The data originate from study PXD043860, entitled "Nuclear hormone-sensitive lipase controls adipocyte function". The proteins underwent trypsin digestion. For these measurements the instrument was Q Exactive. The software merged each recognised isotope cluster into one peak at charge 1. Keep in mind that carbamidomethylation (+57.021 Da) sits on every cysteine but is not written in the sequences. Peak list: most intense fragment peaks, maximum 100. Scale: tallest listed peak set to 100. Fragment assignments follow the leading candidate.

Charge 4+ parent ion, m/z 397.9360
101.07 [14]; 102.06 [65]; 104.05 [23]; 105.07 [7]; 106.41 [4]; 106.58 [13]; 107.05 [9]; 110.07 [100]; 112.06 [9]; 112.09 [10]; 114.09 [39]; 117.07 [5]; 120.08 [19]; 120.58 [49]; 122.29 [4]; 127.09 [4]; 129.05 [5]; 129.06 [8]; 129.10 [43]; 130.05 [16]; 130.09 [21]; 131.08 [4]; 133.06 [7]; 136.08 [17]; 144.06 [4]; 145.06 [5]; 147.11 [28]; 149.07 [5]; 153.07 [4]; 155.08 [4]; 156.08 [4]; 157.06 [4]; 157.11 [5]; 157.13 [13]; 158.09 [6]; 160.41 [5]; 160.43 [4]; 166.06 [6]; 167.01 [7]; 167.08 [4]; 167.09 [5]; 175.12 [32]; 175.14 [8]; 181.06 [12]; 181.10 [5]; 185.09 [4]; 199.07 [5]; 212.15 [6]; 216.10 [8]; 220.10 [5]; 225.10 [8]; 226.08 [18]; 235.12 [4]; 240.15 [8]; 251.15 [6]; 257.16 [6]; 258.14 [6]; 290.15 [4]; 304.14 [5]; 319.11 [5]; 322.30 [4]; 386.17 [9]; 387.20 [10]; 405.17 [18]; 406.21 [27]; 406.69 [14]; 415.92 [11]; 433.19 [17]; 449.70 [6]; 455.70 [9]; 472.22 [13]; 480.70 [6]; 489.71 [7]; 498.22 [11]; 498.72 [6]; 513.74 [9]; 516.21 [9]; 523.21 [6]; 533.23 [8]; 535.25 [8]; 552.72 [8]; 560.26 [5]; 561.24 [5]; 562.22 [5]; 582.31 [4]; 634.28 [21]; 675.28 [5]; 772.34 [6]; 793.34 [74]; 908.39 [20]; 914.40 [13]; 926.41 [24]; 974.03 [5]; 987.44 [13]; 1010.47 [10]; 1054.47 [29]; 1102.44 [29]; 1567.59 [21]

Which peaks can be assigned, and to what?
101.07 is imm. Q; 102.06 is imm. E; 104.05 is imm. M; 110.07 is imm. H; 112.09 is imm. R-NH3; 129.10 is y(1)-H2O; 130.09 is y(1)-NH3; 144.06 is b(2)-NH3++; 147.11 is y(1); 240.15 is b(2)-CH4SO; 257.16 is y(2)-H2O; 258.14 is y(2)-NH3; 304.14 is b(2); 406.21 is y(3); 406.69 is b(6)++; 433.19 is b(3); 535.25 is y(4); 562.22 is b(4); 634.28 is y(10)-H2O++; 908.39 is b(7)-H2O; 914.40 is y(7); 926.41 is b(7); 1010.47 is y(8)-NH3; 1054.47 is b(8)

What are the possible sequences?
RM[+15.9949]EELHNQEMQK, probability 0.99

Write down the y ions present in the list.
y1, y3, y4 and y7.

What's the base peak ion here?
That's imm. H at m/z 110.07, in other words the immonium ion of histidine.

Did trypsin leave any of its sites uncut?
1, after R1.

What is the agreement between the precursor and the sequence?
Theoretical m/z 397.9356; mass error +1.0 ppm.